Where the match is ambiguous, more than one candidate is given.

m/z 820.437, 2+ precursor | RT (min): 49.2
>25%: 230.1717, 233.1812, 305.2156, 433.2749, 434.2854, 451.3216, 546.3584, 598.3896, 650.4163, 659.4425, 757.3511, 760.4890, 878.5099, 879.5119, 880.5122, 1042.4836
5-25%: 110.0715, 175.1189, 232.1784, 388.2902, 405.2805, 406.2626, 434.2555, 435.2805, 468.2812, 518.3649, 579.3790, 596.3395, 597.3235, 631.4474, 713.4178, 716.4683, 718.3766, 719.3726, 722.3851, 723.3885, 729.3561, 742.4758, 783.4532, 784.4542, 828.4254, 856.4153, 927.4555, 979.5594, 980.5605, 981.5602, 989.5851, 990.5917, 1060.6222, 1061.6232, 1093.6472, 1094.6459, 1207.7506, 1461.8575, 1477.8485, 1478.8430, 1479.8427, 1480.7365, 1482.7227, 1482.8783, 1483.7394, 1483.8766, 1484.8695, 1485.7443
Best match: [TMTpro]-EYC[Carbamidomethyl]VADFK[TMTpro] - 99%
Molecular formula: C62[13C]14H116N12[15N]4O21S | Calculated mass: 1638.8573 Da | Backbone bonds with an ion: 7 of 7 | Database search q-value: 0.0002 | Protein: Threonylcarbamoyladenosine tRNA methylthiotransferase (CDKAL1, Q5VV42) | Location: 336-343 | Order not shown by the fragments: none
Assigned peaks: y1 (451.3216), tag ion (305.2156), b6 (1042.4836), y2 (598.3896), b3 (757.3511), y4 (784.4542), b4 (856.4153), b5 (927.4555), y3 (713.4178), b2 (597.3235), b1 (434.2555), a3 (729.3561), a1 (406.2626), a4 (828.4254)
Likely co-fragmented peptide: [TMTpro]-QILTPMAQK[TMTpro]/2 at m/z 819.50, with b2 (546.3584), y2 (579.3790), y3 (650.4163), b3 (659.4425), b4 (760.4890), y5 (878.5099), y6 (979.5594)

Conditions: The sample was sourced from Homo sapiens. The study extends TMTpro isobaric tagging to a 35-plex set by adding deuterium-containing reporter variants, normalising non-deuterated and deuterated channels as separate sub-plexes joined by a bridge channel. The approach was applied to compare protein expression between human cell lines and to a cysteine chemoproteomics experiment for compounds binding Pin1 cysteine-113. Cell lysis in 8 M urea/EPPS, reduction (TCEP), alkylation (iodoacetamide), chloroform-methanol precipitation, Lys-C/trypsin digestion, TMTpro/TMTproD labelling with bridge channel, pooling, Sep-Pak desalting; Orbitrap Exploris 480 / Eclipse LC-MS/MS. Recorded for this sample: material: cells. Enzymatic digestion was performed using trypsin. Which fragmentation method? HCD.